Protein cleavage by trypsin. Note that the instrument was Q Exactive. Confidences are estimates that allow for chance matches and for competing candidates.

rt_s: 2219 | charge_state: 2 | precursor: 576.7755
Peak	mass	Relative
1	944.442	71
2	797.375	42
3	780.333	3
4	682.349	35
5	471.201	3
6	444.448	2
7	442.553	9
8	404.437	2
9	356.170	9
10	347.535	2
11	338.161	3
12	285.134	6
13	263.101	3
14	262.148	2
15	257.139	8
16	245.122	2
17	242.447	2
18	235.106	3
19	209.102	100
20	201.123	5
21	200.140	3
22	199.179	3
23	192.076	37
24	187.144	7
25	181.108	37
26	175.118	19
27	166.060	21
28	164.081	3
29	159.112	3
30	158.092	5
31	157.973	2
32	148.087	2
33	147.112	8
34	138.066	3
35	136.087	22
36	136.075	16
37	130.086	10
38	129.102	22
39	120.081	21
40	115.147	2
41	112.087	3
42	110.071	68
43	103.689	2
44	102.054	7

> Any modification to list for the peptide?
Negative.

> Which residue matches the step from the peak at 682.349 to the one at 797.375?
The step is 115.026; aspartate (D) has residue mass 115.027 and matches it.

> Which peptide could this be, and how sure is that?
1. AHFDFTTASR	high

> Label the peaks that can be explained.
110.071 (imm. H) | 112.087 (imm. R-NH3) | 120.081 (imm. F) | 158.092 (y1-NH3) | 175.118 (y1) | 181.108 (a2) | 209.102 (b2) | 235.106 (internal-FD-CO) | 245.122 (y2-NH3) | 257.139 (internal-HF-CO) | 262.148 (y2) | 263.101 (internal-FD) | 285.134 (internal-HF) | 338.161 (b3-H2O) | 356.170 (b3) | 471.201 (b4) | 682.349 (y6) | 797.375 (y7) | 944.442 (y8)

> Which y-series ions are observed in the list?
y1, y2, y6, y7 and y8.

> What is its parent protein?
Thymidine kinase (HMPREF9195_00108, A0AA87NPE2, Treponema medium), residues 29 to 38.

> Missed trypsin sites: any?
Count: 0.